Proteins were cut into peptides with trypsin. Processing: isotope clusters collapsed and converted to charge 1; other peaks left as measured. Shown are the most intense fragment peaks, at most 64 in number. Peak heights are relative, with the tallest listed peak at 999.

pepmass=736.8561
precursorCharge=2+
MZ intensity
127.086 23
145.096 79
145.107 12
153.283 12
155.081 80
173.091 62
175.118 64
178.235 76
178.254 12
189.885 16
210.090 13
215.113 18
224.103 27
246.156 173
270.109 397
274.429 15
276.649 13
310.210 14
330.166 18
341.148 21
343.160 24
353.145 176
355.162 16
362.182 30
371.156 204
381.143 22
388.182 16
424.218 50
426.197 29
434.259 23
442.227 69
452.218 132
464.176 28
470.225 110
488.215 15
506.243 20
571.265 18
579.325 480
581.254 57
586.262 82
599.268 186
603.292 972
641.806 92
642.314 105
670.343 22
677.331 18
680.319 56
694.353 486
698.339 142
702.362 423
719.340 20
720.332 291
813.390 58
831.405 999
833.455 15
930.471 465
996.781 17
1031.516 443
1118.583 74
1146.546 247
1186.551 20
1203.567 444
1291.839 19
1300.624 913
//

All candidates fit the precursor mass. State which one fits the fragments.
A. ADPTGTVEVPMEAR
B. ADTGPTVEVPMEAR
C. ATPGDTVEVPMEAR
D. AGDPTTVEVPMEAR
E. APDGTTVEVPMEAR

Option: C; peptide: ATPGDTVEVPMEAR.

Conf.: 0.99
Ions assigned:
y7 831.41
y5 603.29
y12 1300.62
y8 930.47
y11 1203.57
y9 1031.52
y6 702.36
int(PGD) 270.11
y10 1146.55
int(TPGD) 371.16
int(PGDTVE) 599.27
y2 246.16
int(PGDTV) 470.23
b7 642.31
y12-H2O^2 641.81
y5-NH3 586.26
b2-H2O 155.08
a2 145.10
y1 175.12
b2 173.09
y7-H2O 813.39
y11-NH3 1186.55
y4 506.24
int(TVE) 330.17